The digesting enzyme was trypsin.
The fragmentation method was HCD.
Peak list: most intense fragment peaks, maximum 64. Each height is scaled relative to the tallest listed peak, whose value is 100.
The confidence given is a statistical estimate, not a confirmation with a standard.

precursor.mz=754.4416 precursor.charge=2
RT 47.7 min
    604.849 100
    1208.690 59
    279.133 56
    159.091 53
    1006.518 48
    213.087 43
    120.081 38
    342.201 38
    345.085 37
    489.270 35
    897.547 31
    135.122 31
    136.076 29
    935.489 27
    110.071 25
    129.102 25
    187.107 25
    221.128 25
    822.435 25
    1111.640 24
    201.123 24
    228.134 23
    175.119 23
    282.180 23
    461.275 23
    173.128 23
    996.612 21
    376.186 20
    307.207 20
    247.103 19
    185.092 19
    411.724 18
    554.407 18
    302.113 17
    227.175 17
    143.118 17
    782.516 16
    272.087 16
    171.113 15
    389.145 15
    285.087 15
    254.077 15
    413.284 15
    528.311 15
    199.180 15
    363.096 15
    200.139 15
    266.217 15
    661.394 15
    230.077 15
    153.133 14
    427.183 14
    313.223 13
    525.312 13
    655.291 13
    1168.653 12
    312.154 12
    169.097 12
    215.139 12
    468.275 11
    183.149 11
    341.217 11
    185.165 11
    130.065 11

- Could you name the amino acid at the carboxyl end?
  Lysine, K.

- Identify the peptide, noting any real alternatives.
  VSLPDVDLDLK(+6.02)GPK(+6.02), 99%

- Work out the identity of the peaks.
  153.133 (y1 +K(+6.02)), 307.207 (y3 +GP), 554.407 (y5 +LK(+6.02)), 782.516 (y7 +LD), 897.547 (y8 +D), 996.612 (y9 +V), 1111.640 (y10 +D), 1208.690 (y11 +P), 604.849 (y11²⁺), 661.394 (y12²⁺ +L), 187.107 (b2 +VS), 135.122 (y1-H2O), 169.097 (b2-H2O), 282.180 (b3-H2O), 312.154 (PDV internal), 342.201 (LDL internal), 427.183 (PDVD internal), 655.291 (PDVDLD internal)

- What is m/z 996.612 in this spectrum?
  m/z 996.612: y9, the last 9 residues (VDLDLKGPK), charge 1+.

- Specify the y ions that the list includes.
  y1, y3, y5, y7, y8, y9, y10, y11 and y12.